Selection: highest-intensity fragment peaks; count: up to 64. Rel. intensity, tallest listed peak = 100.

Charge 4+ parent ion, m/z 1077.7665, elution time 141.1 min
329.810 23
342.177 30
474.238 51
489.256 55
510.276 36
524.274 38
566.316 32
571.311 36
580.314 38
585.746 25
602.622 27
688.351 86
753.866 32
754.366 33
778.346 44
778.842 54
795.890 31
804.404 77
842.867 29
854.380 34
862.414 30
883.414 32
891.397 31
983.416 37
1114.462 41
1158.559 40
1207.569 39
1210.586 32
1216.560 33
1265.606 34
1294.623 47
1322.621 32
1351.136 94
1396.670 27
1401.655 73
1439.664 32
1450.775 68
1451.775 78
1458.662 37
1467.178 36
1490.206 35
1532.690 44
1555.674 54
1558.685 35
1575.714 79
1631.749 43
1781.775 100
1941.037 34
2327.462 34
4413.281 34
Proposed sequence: DHNKPINQVLSEMTGGGVDFSLECVGNVEVM(+15.99)RSALESCVK, probability 60%
Precursor neutral mass: 4307.037 Da
Marked peaks:
1158.559	y21++
1265.606	y23++
1322.621	y25++
1351.136	y26++
1401.655	y27++
1467.178	y28++
1631.749	y31++
474.238	b8++
580.314	b10++
688.351	b12++
753.866	b13++
804.404	b14++
1207.569	y22-NH3++
1458.662	y28-NH3++
571.311	b10-H2O++
795.890	b14-NH3++
342.177	int NQV
754.366	b13++ M+1

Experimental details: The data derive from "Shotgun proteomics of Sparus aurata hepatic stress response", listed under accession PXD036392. The sample was prepared from Sparus aurata. Sample details: material: liver; trial: overcrowding; time: 54 days. Digestion: trypsin. The mass spectrometer used for acquisition was Q Exactive.